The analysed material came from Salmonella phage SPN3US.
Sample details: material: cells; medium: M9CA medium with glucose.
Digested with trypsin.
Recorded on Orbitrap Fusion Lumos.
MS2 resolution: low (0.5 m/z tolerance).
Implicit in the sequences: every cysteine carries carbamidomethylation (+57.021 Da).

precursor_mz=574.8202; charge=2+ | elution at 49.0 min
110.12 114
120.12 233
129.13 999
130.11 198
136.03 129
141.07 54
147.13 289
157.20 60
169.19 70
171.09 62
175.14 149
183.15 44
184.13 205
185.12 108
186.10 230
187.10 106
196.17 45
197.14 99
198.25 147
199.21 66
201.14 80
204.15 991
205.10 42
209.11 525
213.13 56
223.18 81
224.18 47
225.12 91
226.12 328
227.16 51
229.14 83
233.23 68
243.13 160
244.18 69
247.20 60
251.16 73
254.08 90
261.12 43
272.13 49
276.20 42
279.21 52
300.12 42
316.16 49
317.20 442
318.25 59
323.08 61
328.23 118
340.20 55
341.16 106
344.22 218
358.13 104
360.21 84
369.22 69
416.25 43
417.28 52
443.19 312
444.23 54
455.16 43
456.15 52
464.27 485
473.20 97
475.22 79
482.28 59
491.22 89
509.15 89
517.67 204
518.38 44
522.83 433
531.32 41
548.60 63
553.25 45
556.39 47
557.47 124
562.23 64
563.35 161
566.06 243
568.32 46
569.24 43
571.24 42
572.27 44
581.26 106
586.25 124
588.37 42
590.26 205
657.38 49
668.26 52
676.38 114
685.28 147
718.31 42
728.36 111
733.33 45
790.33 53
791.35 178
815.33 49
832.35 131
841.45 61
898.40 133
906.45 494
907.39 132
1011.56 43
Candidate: NKDDLVFIGK
ID confidence: secure
Elemental formula: C52H85N13O16 | Monoisotopic mass: 1147.6237 Da | Explained intensity: 50% | From protein: ribonuclease H (SPN3US_0207, G5DEV0) | Protein's organism: Salmonella phage | Residues the ladder does not order: N1-K2
Annotation: 147.13 = y(1) | 204.15 = y(2) | 317.20 = y(3) | 464.27 = y(4) | 563.35 = y(5) | 676.38 = y(6) | 791.35 = y(7) | 906.45 = y(8) | 243.13 = b(2) | 358.13 = b(3) | 473.20 = b(4) | 586.25 = b(5) | 685.28 = b(6) | 832.35 = b(7) | 129.13 = y(1)-H2O | 186.10 = y(2)-H2O | 225.12 = b(2)-H2O | 226.12 = b(2)-NH3 | 340.20 = b(3)-H2O | 341.16 = b(3)-NH3 | 455.16 = b(4)-H2O | 456.15 = b(4)-NH3 | 568.32 = b(5)-H2O | 668.26 = b(6)-NH3 | 815.33 = b(7)-NH3 | 657.38 = a(6) | 566.06 = precursor-H2O++ | 120.12 = imm(F) | 907.39 = y(8) isotope